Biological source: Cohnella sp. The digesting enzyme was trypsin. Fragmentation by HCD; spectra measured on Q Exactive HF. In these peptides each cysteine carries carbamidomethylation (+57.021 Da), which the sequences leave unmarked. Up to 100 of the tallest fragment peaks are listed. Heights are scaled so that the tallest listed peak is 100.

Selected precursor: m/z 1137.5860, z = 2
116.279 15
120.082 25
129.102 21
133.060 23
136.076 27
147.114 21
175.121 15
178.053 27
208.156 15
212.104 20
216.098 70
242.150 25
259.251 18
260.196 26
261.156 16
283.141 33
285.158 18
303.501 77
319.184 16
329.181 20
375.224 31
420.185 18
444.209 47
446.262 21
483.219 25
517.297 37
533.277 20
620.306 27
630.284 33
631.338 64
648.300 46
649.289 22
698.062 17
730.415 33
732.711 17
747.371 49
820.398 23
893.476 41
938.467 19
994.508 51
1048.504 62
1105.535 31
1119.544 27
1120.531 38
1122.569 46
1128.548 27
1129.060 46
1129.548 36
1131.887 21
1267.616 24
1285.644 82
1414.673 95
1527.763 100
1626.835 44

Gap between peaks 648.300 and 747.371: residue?
The difference is 99.071, which corresponds to valine (V), residue mass 99.068.

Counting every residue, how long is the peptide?
Length: 21 residues.

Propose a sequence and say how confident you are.
SGALDGFVLEYQTYVNAADLK (0.90)

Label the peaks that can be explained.
147.114: y1 +K
260.196: y2 +L
375.224: y3 +D
446.262: y4 +A
517.297: y5 +A
631.338: y6 +N
730.415: y7 +V
893.476: y8 +Y
994.508: y9 +T
1122.569: y10 +Q
1285.644: y11 +Y
1414.673: y12 +E
1527.763: y13 +L
1626.835: y14 +V
216.098: b3 +SGA
329.181: b4 +L
444.209: b5 +D
648.300: b7 +GF
747.371: b8 +V
129.102: y1-H2O
1105.535: y10-NH3
1267.616: y11-H2O
483.219: b6-H2O
630.284: b7-H2O
620.306: a7
1128.548: precursor-H2O++
1129.060: precursor-NH3++
242.150: int GAL
285.158: int VNA
120.082: Imm-F
136.076: Imm-Y

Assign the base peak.
m/z 1527.763, ion y13, the last 13 residues (LEYQTYVNAADLK), charge 1+.